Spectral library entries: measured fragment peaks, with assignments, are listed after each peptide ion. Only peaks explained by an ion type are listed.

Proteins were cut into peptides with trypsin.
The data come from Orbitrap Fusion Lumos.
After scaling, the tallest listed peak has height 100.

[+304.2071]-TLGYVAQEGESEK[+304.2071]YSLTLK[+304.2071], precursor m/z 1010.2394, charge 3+
[
305.211 30 <whole tag>
406.262 60 <b1>
451.319 100 <y1>
519.343 38 <b2>
564.402 65 <y2>
576.365 50 <b3>
665.451 33 <y3>
739.429 81 <b4>
838.498 69 <b5>
865.567 30 <y5>
909.527 39 <b6>
1004.568 63 <parent-NH3+++>
1028.619 35 <y6>
]
Posterior probability: 99%

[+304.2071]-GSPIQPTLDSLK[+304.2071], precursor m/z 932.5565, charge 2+
[
305.215 34 <whole tag>
339.203 13 <int(PIQ)>
449.268 53 <b2>
451.319 42 <y1>
564.405 15 <y2>
631.407 13 <a4>
651.436 41 <y3>
659.405 35 <b4>
759.468 14 <a5>
766.459 19 <y4>
787.463 67 <b5>
879.554 11 <y5>
1077.649 100 <y7>
1187.701 11 <y8-H2O>
1188.674 13 <y8-NH3>
1205.707 14 <y8>
1213.671 22 <b9>
1413.799 9 <b11>
1415.841 19 <y10>
]
Posterior probability: 99%

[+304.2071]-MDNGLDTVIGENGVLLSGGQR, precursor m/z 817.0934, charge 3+
[
175.118 21 <y1>
617.335 45 <y6>
722.343 74 <b4>
730.419 75 <y7>
829.490 21 <y8>
835.425 25 <b5>
886.510 22 <y9>
950.460 28 <b6>
1000.552 21 <y10>
1033.485 33 <b7-H2O>
1051.501 29 <b7>
1129.592 20 <y11>
1150.576 24 <b8>
1186.616 100 <y12>
1299.706 47 <y13>
]
Posterior probability: 99%

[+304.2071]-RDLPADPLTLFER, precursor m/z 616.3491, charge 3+
[
175.118 11 <y1>
277.117 5 <int(FE)>
288.674 15 <b2++>
345.217 5 <b3++>
451.229 3 <y3>
486.773 100 <b6++>
535.302 5 <b7++>
559.314 11 <b2-NH3>
564.312 5 <y4>
591.841 6 <b8++>
633.359 7 <b9-H2O++>
642.366 10 <b9++>
665.359 9 <y5>
672.398 11 <b3-NH3>
698.906 5 <b10++>
778.444 5 <y6>
858.474 6 <y7-NH3>
875.493 98 <y7>
955.510 4 <b6-NH3>
972.538 9 <b6>
1061.556 6 <y9>
1158.617 10 <y10>
]
Posterior probability: 99%